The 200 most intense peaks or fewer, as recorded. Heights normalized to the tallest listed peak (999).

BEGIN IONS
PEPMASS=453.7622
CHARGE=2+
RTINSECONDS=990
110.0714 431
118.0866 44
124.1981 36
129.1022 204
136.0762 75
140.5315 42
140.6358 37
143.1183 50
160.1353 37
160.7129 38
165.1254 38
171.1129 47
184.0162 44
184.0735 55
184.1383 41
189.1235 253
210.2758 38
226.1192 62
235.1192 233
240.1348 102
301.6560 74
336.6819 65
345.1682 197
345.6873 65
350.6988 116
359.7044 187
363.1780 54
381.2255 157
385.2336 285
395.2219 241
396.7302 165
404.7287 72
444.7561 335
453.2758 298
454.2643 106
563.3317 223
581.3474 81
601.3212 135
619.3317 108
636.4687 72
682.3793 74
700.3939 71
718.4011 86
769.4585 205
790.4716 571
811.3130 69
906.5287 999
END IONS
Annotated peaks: 110.0714 imm(H), 118.0866 y1, 171.1129 y2-H2O, 189.1235 y2, 226.1192 int. PQ, 235.1192 b2, 301.6560 b5-NH3(2+), 345.1682 b3-H2O, 350.6988 b6-H2O(2+), 359.7044 b6(2+), 363.1780 b3, 385.2336 y7(2+), 395.2219 b7(2+), 444.7561 parent-H2O(2+), 601.3212 b5-H2O, 619.3317 b5, 700.3939 b6-H2O, 718.4011 b6, 769.4585 y7
Proposed peptide: HPQQKVAV
Match confidence: 99%
Modified residues: none; Intensity explained: 45%; Bond coverage: 6 of 7; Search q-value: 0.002; Protein match: Tumor necrosis factor receptor type 1-associated DEATH domain protein (TRADD, Q15628); Location: 34-41; Measured neutral mass: 905.510 Da; Order not shown by the fragments: Q4-K5

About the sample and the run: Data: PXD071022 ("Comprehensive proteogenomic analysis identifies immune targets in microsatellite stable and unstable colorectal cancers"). The sample material stems from Homo sapiens. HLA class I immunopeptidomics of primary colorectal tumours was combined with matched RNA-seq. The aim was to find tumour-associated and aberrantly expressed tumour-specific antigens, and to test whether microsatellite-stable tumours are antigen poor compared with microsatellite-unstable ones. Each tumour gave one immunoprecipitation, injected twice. Recorded for this sample: material: primary tumor tissue (colon); clinical group: colorectal signet ring cell carcinoma; extract: HLA class I peptides (W6/32 immunoprecipitation). Note that the peptides were measured with no protease digestion. Spectrometer: Orbitrap Ascend.